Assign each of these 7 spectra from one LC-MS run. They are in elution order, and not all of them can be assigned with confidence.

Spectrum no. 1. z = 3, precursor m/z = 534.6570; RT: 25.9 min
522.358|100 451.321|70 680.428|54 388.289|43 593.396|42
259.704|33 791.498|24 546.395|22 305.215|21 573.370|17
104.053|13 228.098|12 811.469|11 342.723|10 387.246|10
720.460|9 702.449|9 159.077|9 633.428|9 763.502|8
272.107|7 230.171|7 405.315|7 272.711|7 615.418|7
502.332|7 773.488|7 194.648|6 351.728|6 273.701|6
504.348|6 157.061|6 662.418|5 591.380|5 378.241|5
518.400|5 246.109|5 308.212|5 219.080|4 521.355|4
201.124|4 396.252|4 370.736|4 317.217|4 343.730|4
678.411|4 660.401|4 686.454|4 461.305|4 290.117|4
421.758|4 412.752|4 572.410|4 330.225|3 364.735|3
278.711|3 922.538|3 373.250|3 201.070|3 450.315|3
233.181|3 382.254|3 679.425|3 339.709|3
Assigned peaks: 451.321 (y1), 522.358 (y2), 593.396 (y3), 680.428 (y4), 811.469 (y5), 546.395 (b2), 273.701 (b2^2), 633.428 (b3), 317.217 (b3^2), 720.460 (b4), 791.498 (b5), 396.252 (b5^2), 922.538 (b6), 504.348 (y2-H2O), 662.418 (y4-H2O), 615.418 (b3-H2O), 308.212 (b3-H2O^2), 702.449 (b4-H2O), 351.728 (b4-H2O^2), 773.488 (b5-H2O), 387.246 (b5-H2O^2), 405.315 (a1), 518.400 (a2), 763.502 (a5), 159.077 (int. SA), 201.070 (int. MS-H2O), 201.124 (int. LS), 219.080 (int. MS), 228.098 (int. SSA-H2O), 246.109 (int. SSA), 272.107 (int. SAM-H2O), 290.117 (int. SAM), 104.053 (M immonium), 305.215 (tag ion)
Sequences that fit:
1. K(tmtpro)LSSAMSAAK(tmtpro) (prob. 80%)
2. (tmtpro)-KLSSAMSAAK(tmtpro) (prob. 15%)
Protein: Malate dehydrogenase, cytoplasmic (Mdh1, P14152)
Position in protein: 239-248
Protein's organism: Mus musculus

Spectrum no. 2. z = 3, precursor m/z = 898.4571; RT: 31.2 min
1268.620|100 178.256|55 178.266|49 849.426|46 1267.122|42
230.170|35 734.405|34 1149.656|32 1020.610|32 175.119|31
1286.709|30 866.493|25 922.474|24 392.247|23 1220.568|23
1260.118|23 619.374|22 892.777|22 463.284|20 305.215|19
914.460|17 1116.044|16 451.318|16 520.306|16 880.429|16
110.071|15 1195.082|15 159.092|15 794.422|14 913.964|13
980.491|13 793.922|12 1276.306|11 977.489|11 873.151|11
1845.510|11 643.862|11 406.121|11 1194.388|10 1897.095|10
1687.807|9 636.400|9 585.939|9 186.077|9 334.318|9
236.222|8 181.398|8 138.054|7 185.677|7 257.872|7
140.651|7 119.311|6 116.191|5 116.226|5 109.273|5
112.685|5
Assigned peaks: 175.119 (y1), 1020.610 (y6), 1149.656 (y7), 1286.709 (y8), 643.862 (y8^2), 793.922 (y10^2), 922.474 (y12^2), 392.247 (b1), 463.284 (b2), 520.306 (b3), 619.374 (b4), 734.405 (b5), 849.426 (b6), 977.489 (b7), 1220.568 (b9), 913.964 (y12-NH3^2), 110.071 (H immonium), 159.092 (W immonium), 305.215 (tag ion), 794.422 (y10^2+i), 914.460 (y12-NH3^2+i)
Sequences that fit:
1. (tmtpro)-SAGVDDQENWHEGK(tmtpro)ENIR with an M+1 precursor (prob. 90%)
Protein: Cytosol aminopeptidase (Lap3, Q9CPY7)
Position in protein: 105-122
Protein's organism: Mus musculus

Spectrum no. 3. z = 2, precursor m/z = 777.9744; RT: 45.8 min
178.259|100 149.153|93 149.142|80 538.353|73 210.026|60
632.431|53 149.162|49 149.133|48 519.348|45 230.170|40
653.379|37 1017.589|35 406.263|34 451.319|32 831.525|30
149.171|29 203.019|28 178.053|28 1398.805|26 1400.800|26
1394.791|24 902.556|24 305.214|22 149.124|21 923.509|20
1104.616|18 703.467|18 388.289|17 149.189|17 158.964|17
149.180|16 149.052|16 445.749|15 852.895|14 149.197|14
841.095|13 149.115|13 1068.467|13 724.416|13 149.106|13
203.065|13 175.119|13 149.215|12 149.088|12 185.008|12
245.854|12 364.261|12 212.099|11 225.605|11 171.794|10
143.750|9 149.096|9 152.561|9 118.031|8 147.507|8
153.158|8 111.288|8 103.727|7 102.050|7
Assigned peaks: 451.319 (y1), 538.353 (y2), 653.379 (y3), 724.416 (y4), 923.509 (y6), 406.263 (b1), 519.348 (b2), 632.431 (b3), 703.467 (b4), 831.525 (b5), 902.556 (b6), 1017.589 (b7), 1104.616 (b8), 305.214 (tag ion)
Sequences that fit:
1. (tmtpro)-TLLAQAN(deam)SK(tmtpro) (prob. 99%)
Precursor error: +4.4 ppm
Protein: Laminin subunit beta-1 (Lamb1, P02469)
Position in protein: 1728-1736
Protein's organism: Mus musculus

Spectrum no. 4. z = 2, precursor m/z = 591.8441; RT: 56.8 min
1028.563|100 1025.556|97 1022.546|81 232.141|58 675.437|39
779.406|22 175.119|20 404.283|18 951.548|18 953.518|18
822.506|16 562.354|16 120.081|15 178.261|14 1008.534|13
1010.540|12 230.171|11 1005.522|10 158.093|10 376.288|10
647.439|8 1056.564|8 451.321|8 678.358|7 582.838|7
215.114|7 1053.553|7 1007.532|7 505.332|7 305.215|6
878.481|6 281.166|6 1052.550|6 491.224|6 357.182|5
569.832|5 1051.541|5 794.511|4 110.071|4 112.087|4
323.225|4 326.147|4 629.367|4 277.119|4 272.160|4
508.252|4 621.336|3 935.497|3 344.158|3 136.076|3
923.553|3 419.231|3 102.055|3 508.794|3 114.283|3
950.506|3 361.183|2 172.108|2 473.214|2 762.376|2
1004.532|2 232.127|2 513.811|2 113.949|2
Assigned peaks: 175.119 (y1), 232.141 (y2), 361.183 (y3), 508.252 (y4), 621.336 (y5), 678.358 (y6), 779.406 (y7), 404.283 (b1), 505.332 (b2), 562.354 (b3), 675.437 (b4), 822.506 (b5), 951.548 (b6), 158.093 (y1-NH3), 215.114 (y2-NH3), 344.158 (y3-NH3), 491.224 (y4-NH3), 762.376 (y7-NH3), 376.288 (a1), 647.439 (a4), 794.511 (a5), 923.553 (a6), 582.838 (precursor-H2O^2), 272.160 (int. TGL), 419.231 (int. TGLF), 102.055 (E immonium), 112.087 (R-NH3 immonium), 120.081 (F immonium), 305.215 (tag ion)
Sequences that fit:
1. (tmtpro)-VTGLFEGR (prob. 99%)
Precursor error: +0.6 ppm
Protein: Myomesin 2 (Myom2, Q14BI5)
Position in protein: 444-451
Protein's organism: Mus musculus

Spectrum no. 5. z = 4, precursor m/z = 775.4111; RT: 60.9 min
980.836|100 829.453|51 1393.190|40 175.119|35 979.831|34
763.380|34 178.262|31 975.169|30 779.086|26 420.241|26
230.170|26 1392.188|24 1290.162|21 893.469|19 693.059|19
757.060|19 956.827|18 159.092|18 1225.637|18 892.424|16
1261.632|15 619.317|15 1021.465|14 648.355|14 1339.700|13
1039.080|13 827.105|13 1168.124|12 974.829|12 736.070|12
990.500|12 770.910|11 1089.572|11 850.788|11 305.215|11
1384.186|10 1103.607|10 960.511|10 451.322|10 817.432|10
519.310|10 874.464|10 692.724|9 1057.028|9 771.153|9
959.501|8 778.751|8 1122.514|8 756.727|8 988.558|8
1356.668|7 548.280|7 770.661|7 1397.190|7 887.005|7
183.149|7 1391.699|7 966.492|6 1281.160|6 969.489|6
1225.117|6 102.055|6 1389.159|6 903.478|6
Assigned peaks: 175.119 (y1), 548.280 (y5), 619.317 (y6), 829.453 (y8), 692.724 (y15^3), 778.751 (y17^3), 420.241 (b1), 519.310 (b2), 648.355 (b3), 763.380 (b4), 892.424 (b5), 1021.465 (b6), 1122.514 (b7), 756.727 (b13^3), 102.055 (E immonium), 159.092 (W immonium), 305.215 (tag ion), 693.059 (y15^3+i), 757.060 (b13^3+i), 779.086 (y17^3+i)
Sequences that fit:
1. (tmtpro)-DVEDEETWIREK(tmtpro)EPIAASTNR with an M+2 precursor (prob. 99%)
Protein: Spectrin alpha chain, non-erythrocytic 1 (Sptan1, P16546)
Position in protein: 792-812
Protein's organism: Mus musculus

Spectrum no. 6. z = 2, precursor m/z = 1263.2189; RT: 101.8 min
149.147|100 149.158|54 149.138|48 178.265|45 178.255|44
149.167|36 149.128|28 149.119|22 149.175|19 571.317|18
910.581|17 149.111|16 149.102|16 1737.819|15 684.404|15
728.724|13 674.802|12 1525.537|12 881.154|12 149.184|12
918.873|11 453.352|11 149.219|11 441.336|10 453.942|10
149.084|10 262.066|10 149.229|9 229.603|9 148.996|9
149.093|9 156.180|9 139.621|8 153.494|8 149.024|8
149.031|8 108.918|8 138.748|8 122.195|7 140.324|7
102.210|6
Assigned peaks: 910.581 (y8), 571.317 (b2), 684.404 (b3)
Sequences that fit:
1. (tmtpro)-HEIIQTLQMTDGLIPLEIR with an M+1 precursor (prob. 60%)

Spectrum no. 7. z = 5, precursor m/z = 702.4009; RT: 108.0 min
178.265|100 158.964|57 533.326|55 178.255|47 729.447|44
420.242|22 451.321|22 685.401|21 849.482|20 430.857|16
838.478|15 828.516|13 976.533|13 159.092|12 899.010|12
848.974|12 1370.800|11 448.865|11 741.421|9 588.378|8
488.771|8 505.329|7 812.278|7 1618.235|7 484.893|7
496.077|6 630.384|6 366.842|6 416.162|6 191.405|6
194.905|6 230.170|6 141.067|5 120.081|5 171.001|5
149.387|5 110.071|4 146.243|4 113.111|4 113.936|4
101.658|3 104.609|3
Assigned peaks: 451.321 (y1), 588.378 (y2), 838.478 (y4), 685.401 (y9^2), 848.974 (y12^2), 420.242 (b1), 533.326 (b2), 630.384 (b3), 729.447 (b4), 828.516 (b5), 505.329 (a2), 110.071 (H immonium), 159.092 (W immonium), 849.482 (y12^2+i)
Sequences that fit:
1. (tmtpro)-DIPVVIDADGLWLVAQQPALIHSYHK(tmtpro) with an M+1 precursor (prob. 85%)
Protein: ATP-dependent (S)-NAD(P)H-hydrate dehydratase (Naxd, Q9CZ42)
Position in protein: 171-196
Protein's organism: Mus musculus

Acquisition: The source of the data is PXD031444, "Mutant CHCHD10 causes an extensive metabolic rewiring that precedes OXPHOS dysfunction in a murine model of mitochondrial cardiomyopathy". Sample from Mus musculus. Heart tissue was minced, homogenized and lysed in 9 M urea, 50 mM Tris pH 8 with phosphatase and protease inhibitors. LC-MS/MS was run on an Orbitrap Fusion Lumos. Conditions of this sample: material: heart. The protein sample was treated with trypsin for digestion. Acquired on Orbitrap Fusion Lumos with HCD.